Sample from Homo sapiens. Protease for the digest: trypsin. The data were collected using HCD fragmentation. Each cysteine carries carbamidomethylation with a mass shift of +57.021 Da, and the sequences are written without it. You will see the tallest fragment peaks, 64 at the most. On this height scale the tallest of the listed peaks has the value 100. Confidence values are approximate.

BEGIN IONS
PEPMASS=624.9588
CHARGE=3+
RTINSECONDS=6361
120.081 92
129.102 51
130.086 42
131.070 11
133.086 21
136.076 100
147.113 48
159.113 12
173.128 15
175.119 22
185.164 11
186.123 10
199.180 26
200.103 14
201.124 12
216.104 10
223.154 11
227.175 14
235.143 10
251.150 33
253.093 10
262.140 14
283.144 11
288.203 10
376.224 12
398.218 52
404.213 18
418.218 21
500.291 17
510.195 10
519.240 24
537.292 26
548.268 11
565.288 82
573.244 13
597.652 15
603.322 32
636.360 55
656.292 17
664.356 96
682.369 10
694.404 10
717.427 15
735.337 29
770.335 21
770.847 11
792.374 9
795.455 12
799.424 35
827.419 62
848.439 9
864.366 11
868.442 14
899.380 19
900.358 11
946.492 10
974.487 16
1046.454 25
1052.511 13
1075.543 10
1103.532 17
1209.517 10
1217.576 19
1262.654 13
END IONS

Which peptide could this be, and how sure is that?
RGFGFVYFQ(deam)NHDAADK (98%)

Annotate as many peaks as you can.
y1+ +K: 147.113
y2+ +D: 262.140
y4+ +AA: 404.213
y5+ +D: 519.240
y6+ +H: 656.292
y7+ +N: 770.335
y8+ +Q(deam): 899.380
y9+ +F: 1046.454
y10+ +Y: 1209.517
b4+: 418.218
b5+ +F: 565.288
b5++: 283.144
b6+ +V: 664.356
b7+ +Y: 827.419
b8+ +F: 974.487
b9+ +Q(deam): 1103.532
b10+ +N: 1217.576
b12++ +HD: 735.337
b13++ +A: 770.847
y1-H2O+: 129.102
y1-NH3+: 130.086
a5+: 537.292
a6+: 636.360
a7+: 799.424
a8+: 946.492
int. HD: 253.093
imm F: 120.081
imm Y: 136.076

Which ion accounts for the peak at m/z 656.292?
The identity of the m/z 656.292 peak is y6+: the last 6 residues (HDAADK), charge 1+.

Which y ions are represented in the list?
y1, y2, y4, y5, y6, y7, y8, y9 and y10.